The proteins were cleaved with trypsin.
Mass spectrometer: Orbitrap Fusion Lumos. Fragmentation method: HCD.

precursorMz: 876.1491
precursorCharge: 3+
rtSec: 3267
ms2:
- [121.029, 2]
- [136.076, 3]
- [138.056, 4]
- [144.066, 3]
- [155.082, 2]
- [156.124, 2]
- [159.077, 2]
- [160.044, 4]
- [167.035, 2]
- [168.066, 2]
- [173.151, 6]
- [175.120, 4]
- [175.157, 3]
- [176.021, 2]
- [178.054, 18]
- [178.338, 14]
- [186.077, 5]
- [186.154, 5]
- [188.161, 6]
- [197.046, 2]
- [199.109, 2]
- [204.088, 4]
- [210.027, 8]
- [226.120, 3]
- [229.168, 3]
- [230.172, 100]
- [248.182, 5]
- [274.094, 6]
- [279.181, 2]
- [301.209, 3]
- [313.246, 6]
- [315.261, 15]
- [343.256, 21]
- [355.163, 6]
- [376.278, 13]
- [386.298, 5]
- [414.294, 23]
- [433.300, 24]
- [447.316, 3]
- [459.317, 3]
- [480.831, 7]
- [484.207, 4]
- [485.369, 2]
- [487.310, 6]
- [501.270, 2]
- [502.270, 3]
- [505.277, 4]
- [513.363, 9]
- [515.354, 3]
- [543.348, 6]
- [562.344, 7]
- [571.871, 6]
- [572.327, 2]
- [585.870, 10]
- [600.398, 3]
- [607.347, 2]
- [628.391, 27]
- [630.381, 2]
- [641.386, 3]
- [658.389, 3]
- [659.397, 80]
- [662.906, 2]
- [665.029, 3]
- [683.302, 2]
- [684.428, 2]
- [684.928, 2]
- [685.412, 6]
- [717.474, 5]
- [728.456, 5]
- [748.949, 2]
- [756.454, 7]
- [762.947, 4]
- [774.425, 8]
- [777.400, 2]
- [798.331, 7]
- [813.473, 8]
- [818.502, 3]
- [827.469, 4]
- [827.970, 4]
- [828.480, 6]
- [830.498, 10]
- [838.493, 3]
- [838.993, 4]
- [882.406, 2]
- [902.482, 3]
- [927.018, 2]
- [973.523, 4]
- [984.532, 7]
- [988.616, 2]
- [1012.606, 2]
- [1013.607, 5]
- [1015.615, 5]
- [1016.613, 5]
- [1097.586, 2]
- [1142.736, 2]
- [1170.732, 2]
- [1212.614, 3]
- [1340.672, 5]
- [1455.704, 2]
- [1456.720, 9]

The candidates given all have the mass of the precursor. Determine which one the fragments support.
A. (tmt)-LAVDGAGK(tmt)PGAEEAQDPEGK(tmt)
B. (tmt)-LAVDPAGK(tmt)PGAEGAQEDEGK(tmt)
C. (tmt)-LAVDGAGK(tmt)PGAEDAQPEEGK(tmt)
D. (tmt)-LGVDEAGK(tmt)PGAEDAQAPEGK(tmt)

Best fit: A
The counts of b and y ions that match are 23 for A, 8 for B, 16 for C and 7 for D.

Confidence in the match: very strong
Peak assignments: 155.082 = internal PG, 226.120 = internal PGA, 230.172 = cleaved tag, 315.261 = a1, 343.256 = b1, 355.163 = internal PGAE, 376.278 = y1, 386.298 = a2, 414.294 = b2, 433.300 = y2, 484.207 = internal PGAEE, 485.369 = a3, 513.363 = b3, 543.348 = internal GAGK(tmt), 562.344 = y3, 585.870 = b8 2+, 600.398 = a4, 628.391 = b4, 641.386 = y4-H2O, 659.397 = y4, 662.906 = b10 2+, 685.412 = b5, 728.456 = a6, 756.454 = b6, 762.947 = b12 2+, 774.425 = y5, 813.473 = b7, 827.469 = b13 2+, 827.970 = b13 2+ isotope, 902.482 = y6, 927.018 = b15 2+, 973.523 = y7, 984.532 = b16 2+, 1097.586 = b18 2+, 1142.736 = a8, 1170.732 = b8, 1456.720 = y12